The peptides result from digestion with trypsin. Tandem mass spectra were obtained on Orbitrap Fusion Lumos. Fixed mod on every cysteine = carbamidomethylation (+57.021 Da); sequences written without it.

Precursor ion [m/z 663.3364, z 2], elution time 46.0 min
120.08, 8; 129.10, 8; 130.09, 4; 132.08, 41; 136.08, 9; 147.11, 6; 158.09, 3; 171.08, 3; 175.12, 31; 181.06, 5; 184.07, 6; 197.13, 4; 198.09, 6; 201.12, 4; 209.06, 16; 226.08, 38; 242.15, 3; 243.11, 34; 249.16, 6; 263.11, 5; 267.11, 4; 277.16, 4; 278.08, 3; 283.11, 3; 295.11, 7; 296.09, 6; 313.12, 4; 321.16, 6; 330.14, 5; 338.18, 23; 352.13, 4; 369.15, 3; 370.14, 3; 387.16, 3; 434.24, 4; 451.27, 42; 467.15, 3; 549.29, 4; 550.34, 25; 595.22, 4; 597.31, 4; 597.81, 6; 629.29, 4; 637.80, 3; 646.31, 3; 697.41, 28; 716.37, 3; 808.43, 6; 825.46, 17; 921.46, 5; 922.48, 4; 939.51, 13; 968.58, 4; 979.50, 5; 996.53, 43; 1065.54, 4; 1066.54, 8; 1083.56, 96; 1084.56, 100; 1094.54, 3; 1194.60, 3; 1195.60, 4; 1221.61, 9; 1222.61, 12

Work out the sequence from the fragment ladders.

The precursor is at m/z 663.3364, its charge is 2+, and its neutral mass is 1324.658 Da.

Starting from water plus a proton (19.018), the y series reads from the C-terminus:
y1 175.12: +156.10 = R
y2 338.18: +163.06 = Y
y3 451.27: +113.09 = L/I
y4 550.34: +99.07 = V
y5 697.41: +147.07 = F
y6 825.46: +128.05 = Q
y7 939.51: +114.05 = N
y8 996.53: +57.02 = G
y9 1083.56: +87.03 = S
The whole peptide (MH+) lies 242.11 above the last y ion, matching tentatively N + Q, order unknown

For the b series, read from the N-terminus and start from a proton (1.007):
b2 243.11: +242.10 = tentatively N + Q, order unknown
b3 330.14: +87.03 = S
b4 387.16: +57.02 = G

So far the sequence reads (242.10 Da)SGNQFVLYR, with masses in place of the unread parts. L stands for leucine or isoleucine, which have the same mass.

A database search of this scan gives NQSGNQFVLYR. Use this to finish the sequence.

The gap of 242.10 is NQ, calculated 242.102.
The peptide's calculated mass is 1324.652 Da.

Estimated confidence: 0.99
Fragment assignments: imm. F = 120.08, imm. Y = 136.08, y1-NH3 = 158.09, y1 = 175.12, b2-NH3 = 226.08, b2 = 243.11, internal LY-CO = 249.16, internal LY = 277.16, b3-NH3 = 313.12, y2-NH3 = 321.16, b3 = 330.14, y2 = 338.18, b4-H2O = 369.15, b4-NH3 = 370.14, b4 = 387.16, y3-NH3 = 434.24, y3 = 451.27, y4 = 550.34, y10-H2O^2 = 597.31, y10-H2O^2 13C = 597.81, y5 = 697.41, y6 = 825.46, y7-NH3 = 922.48, y7 = 939.51, y8-NH3 = 979.50, y8 = 996.53, y9-NH3 = 1066.54, y9 = 1083.56, y9 13C = 1084.56, y10-NH3 = 1194.60, y10-NH3 13C = 1195.60